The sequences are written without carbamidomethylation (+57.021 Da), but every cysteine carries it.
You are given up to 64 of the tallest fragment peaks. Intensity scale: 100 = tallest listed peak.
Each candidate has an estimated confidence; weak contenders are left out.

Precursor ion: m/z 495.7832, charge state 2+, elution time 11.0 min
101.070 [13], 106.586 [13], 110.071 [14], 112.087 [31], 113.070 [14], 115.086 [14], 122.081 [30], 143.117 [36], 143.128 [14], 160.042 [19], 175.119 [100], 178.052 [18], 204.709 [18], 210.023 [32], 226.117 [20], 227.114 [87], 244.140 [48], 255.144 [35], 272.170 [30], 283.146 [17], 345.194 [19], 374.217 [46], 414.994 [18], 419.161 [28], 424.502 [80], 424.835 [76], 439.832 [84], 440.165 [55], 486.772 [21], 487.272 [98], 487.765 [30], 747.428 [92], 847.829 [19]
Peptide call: unknown
Neutral mass: 989.552 Da

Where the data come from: Taxonomy: Homo sapiens. Conditions of this sample: material: sperm; extract: acid-extracted protamines, gel bands of protamine 1 and 2. Peptides were generated by digestion with trypsin. Tandem mass spectra were obtained on Orbitrap Fusion Lumos.